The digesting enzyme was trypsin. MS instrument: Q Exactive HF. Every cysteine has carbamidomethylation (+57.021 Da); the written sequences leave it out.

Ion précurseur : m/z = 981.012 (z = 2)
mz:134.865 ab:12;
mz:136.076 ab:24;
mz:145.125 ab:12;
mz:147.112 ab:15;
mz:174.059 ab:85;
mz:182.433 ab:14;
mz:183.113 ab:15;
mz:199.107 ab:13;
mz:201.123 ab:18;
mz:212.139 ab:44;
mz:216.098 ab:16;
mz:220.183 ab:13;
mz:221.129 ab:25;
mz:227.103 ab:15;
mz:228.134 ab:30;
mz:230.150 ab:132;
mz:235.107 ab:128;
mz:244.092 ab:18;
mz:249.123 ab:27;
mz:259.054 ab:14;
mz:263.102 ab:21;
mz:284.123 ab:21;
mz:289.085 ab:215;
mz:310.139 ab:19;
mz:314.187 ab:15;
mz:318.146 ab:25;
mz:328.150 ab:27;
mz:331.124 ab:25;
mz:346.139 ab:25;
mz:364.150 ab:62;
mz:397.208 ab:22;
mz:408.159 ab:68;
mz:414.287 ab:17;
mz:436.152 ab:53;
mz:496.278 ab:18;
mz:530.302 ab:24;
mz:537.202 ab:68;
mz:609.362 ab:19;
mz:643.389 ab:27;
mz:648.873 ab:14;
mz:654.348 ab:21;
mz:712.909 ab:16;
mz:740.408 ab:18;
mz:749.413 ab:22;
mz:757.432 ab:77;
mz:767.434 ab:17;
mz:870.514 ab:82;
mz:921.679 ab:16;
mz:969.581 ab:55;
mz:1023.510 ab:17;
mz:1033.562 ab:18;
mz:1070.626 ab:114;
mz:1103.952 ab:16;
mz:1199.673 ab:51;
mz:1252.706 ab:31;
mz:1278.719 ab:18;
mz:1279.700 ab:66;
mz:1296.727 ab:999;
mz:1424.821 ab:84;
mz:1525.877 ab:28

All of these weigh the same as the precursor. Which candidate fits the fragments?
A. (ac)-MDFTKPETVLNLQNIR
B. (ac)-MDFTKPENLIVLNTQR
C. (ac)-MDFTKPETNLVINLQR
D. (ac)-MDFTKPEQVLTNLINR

Option: A; peptide: (ac)-MDFTKPETVLNLQNIR. Looking at matched b and y ions, we get 16 for A, 11 for B, 14 for C and 11 for D.

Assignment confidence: 0.99
Fragment annotation: b1 174.059, TV-H2O internal 183.113, PE-CO internal 199.107, TV internal 201.123, TK-H2O internal 212.139, FT-CO internal 221.129, PE internal 227.103, LN internal 228.134, TK internal 230.150, DF-CO internal 235.107, FT internal 249.123, DF internal 263.102, b2 289.085, PET-H2O internal 310.139, PET internal 328.150, DFT-H2O internal 346.139, DFT internal 364.150, a3 408.159, b3 436.152, y4 530.302, b4 537.202, y5 643.389, y11²⁺ 648.873, PETVLN internal 654.348, y12²⁺ 712.909, y6-NH3 740.408, y6 757.432, y7 870.514, y8 969.581, y9 1070.626, y10 1199.673, y11-H2O 1278.719, y11-NH3 1279.700, y11 1296.727, y12 1424.821, y13 1525.877